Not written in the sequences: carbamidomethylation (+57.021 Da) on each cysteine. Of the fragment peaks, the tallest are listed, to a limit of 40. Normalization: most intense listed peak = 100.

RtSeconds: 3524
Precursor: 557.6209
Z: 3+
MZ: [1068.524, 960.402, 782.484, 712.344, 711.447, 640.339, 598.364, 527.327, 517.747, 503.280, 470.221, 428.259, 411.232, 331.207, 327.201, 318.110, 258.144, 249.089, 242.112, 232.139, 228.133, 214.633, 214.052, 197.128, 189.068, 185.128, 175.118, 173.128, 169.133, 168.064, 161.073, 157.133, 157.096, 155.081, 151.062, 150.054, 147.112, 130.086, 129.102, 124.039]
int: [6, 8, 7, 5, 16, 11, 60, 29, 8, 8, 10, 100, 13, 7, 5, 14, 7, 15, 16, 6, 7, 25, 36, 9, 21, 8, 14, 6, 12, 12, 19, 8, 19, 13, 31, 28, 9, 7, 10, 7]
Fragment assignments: 175.118 -> y1, 232.139 -> y2, 331.207 -> y3, 428.259 -> y4, 214.633 -> y4++, 527.327 -> y5, 598.364 -> y6, 711.447 -> y7, 782.484 -> y8, 189.068 -> b2, 318.110 -> b3, 960.402 -> b10, 411.232 -> y4-NH3, 161.073 -> a2, 129.102 -> internal VG-CO, 157.096 -> internal VG, 157.133 -> internal AI-CO, 169.133 -> internal VP-CO, 185.128 -> internal AI, 197.128 -> internal VP, 228.133 -> internal VQ, 327.201 -> internal AAIA
Best match: GMEVQDTGAAIAVPVGR (very strong)
Mods: none
Molecular formula: C70H119N21O24S
Calculated monoisotopic mass: 1669.8458 Da
Intensity explained: 64%
Backbone bonds with an ion: 10 of 16
Protein: ATP synthase subunit beta (atpD, A0A0K2G7Z8)

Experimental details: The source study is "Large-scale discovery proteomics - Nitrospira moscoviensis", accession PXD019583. Taxonomy: Nitrospira moscoviensis. Sample details: run type: fraction series; strain: M-1; genome: NZ_CP011801.1; material: cells; medium: NOB mineral salts medium with nitrite; setting: membrane bioreactor, steady state; extract: soluble protein fraction, high pH reversed-phase fractionated; fraction: high pH fraction 4. Digested with trypsin. Instrument = Q Exactive.